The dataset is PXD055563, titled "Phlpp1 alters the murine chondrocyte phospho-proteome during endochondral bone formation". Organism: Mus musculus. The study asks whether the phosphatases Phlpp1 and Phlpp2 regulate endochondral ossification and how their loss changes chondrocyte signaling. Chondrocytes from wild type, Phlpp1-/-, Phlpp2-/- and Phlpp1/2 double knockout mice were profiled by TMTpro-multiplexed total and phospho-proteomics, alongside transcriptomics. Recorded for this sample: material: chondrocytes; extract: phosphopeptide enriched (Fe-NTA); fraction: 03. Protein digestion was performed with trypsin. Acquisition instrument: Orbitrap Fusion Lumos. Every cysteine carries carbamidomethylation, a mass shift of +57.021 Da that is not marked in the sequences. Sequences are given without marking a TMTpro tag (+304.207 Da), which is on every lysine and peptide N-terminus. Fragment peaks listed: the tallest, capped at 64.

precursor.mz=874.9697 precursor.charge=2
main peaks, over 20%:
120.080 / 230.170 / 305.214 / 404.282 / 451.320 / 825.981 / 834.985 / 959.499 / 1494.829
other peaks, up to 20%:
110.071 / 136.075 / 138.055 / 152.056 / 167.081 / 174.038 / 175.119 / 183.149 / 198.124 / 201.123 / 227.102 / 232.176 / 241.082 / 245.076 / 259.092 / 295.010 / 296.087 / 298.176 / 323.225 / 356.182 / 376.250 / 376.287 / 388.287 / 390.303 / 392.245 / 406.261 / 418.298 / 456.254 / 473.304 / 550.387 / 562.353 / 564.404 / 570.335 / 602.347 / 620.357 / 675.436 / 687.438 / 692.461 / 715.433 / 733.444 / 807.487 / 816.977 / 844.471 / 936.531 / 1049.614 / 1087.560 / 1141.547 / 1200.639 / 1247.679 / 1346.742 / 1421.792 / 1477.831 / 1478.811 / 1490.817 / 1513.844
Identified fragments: 451.320 y1 | 564.404 y2 | 692.461 y3 | 807.487 y4 | 936.531 y5 | 1049.614 y6 | 404.282 b1 | 675.436 y3-NH3 | 1247.679 y8-H3PO4 | 473.304 b2-H3PO4 | 602.347 b3-H3PO4 | 715.433 b4-H3PO4 | 844.471 b5-H3PO4 | 959.499 b6-H3PO4 | 1087.560 b7-H3PO4 | 1200.639 b8-H3PO4 | 376.287 a1 | 825.981 precursor-H3PO4^2 | 245.076 int(ED) | 305.214 tag ion
Leading candidate: VS(ph)EIEDQLK, 99%
Modifications: phosphorylation on S2; Calculated monoisotopic mass: 1747.9254 Da; Mass error: -0.3 ppm; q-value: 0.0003; Source protein: Golgb1 protein (Golgb1, B2RWW2); Species: Mus musculus; Neutral mass: 1747.925 Da; Stretches of unproven order: S2-E3